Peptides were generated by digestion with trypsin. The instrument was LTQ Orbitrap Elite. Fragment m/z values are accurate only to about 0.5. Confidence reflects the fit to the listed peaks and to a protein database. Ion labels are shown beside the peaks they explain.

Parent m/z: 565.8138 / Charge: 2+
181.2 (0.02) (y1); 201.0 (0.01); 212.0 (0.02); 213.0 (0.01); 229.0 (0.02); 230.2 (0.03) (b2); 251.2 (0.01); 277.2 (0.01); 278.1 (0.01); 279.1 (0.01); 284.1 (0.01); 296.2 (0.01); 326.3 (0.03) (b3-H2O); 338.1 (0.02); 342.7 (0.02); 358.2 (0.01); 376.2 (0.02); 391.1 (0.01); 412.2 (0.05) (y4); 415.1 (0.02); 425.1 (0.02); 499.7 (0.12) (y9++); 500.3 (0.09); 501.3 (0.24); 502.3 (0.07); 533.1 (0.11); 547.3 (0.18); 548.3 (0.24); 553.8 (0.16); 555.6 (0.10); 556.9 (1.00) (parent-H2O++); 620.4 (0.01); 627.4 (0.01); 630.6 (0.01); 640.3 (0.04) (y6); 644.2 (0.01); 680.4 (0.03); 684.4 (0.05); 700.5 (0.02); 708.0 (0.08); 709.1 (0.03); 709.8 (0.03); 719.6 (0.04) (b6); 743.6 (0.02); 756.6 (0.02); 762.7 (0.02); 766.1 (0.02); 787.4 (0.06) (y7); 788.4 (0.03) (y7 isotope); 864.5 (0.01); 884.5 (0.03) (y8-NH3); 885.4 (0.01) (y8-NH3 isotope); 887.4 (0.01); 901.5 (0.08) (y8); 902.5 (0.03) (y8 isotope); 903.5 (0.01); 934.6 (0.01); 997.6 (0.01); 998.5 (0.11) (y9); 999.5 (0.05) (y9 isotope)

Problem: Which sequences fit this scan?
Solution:
1. K[Label:2H(4)]PNFEVGSSR[Label:13C(6)] | 0.99

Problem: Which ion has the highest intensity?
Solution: The peak at m/z 556.9 is parent-H2O++: the whole peptide after loss of water.

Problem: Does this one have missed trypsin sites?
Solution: There are none.

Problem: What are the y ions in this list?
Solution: y1, y4, y6, y7, y8 and y9.

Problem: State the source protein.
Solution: Anamorsin (CIAPIN1, Q6FI81), residues 163 to 172.